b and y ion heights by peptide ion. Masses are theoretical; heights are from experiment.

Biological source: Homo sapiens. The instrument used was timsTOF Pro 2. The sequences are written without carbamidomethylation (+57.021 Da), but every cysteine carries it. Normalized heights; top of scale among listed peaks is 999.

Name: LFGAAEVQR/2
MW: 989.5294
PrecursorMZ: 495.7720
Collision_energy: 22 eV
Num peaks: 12
261.160 140 b2
303.178 301 y2
318.181 272 b3
389.218 112 b4
402.246 257 y3
531.289 174 y4
589.298 223 b6
602.326 583 y5
673.363 228 y6
730.384 999 y7
816.425 250 b8
877.453 289 y8

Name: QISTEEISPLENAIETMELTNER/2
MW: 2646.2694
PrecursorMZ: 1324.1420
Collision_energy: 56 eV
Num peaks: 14
418.204 619 y3
430.230 523 b4
519.252 840 y4
559.272 729 b5
632.336 523 y5
688.315 856 b6
761.379 999 y6
801.399 523 b7
888.431 484 b8
892.419 951 y7
993.467 571 y8
1227.610 547 b11
1306.631 745 y11
1412.690 293 b13

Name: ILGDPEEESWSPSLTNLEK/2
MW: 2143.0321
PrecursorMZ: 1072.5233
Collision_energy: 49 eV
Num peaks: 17
399.224 885 b4
503.282 898 y4
604.330 734 y5
625.319 544 b6
754.362 797 b7
804.446 411 y7
883.404 285 b8
901.499 986 y8
970.436 360 b9
988.531 999 y9
1156.516 322 b10
1174.610 367 y10
1243.548 386 b11
1261.642 177 y11
1390.685 506 y12
1519.728 386 y13
1540.717 322 b14

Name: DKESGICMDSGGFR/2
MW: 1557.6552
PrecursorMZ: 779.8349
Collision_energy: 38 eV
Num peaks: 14
373.172 586 b3
379.209 604 y3
517.225 475 b5
523.262 999 y5
630.309 635 b6
769.330 943 y7
790.340 444 b7
921.380 284 b8
929.360 777 y8
1036.407 574 b9
1042.444 444 y9
1099.466 586 y10
1186.498 592 y11
1315.541 370 y12

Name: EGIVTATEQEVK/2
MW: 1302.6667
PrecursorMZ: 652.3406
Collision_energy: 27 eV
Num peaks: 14
300.155 485 b3
399.224 529 b4
500.271 617 b5
503.282 478 y4
571.309 327 b6
632.325 400 y5
672.356 518 b7
733.373 555 y6
804.410 731 y7
905.457 999 y8
1004.526 338 y9
1117.610 419 y10
1157.568 195 b11
1174.631 235 y11

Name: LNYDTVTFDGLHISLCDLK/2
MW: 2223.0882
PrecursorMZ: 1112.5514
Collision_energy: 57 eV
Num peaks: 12
375.224 999 y3
391.198 774 b3
506.225 819 b4
535.254 233 y4
648.339 526 y5
735.371 834 y6
848.455 623 y7
985.514 443 y8
1270.646 406 y11
1376.648 158 b12
1417.714 458 y12
1518.762 338 y13

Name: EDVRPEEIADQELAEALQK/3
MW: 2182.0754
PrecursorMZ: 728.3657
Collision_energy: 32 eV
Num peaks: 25
275.171 551 y2
459.293 738 y4
484.738 521 b8^2
520.256 369 b9^2
577.770 763 b10^2
588.335 719 y5
608.314 507 y11^2
659.372 999 y6
706.320 655 b12^2
726.342 556 b6
729.378 896 y13^2
772.456 837 y7
798.381 226 b14^2
842.425 359 y15^2
855.384 409 b7
862.902 507 b15^2
898.421 256 b16^2
901.499 295 y8
920.476 325 y16^2
968.468 512 b8
1039.505 389 b9
1144.584 236 y10
1215.622 113 y11
1282.591 241 b11
1411.634 251 b12

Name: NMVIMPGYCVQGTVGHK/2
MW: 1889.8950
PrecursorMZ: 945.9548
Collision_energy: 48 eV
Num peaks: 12
246.091 465 b2
345.159 999 b3
458.243 608 b4
589.284 127 b5
598.331 491 y6
726.389 581 y7
825.458 58 y8
985.488 360 y9
1148.552 248 y10
1205.573 328 y11
1302.626 571 y12
1433.666 222 y13

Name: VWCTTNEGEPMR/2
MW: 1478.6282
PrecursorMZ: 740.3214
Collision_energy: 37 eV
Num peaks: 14
286.155 304 b2
403.212 999 y3
446.186 171 b3
532.255 376 y4
547.233 194 b4
589.276 498 y5
718.319 281 y6
762.324 95 b6
832.362 541 y7
891.367 301 b7
933.409 391 y8
1034.457 411 y9
1194.488 281 y10
1380.567 151 y11

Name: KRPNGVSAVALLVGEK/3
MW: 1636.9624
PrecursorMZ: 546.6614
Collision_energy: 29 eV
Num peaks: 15
405.733 346 b8^2
432.245 314 y4
545.329 553 y5
547.327 714 b11^2
553.320 32 b5
652.389 271 b6
658.413 528 y6
729.451 999 y7
739.421 268 b7
810.458 128 b8
828.519 799 y8
899.556 303 y9
909.526 260 b9
980.564 86 b10
986.588 371 y10

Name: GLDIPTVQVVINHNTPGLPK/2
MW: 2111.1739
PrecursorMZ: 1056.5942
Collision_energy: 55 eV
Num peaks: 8
286.140 803 b3
511.324 999 y5
726.414 943 y7
824.451 77 b8
977.516 363 y9
1090.600 321 y10
1189.669 692 y11
1416.796 328 y13

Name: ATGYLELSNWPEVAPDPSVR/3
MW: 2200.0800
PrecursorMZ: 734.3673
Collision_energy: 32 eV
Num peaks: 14
458.272 454 y4
533.780 640 y10^2
573.299 946 y5
670.352 879 y6
727.357 421 y13^2
741.389 435 y7
748.388 999 b7
783.899 282 y14^2
840.457 387 y8
949.463 167 b9
969.500 507 y9
1066.553 272 y10
1135.542 306 b10
1252.632 220 y11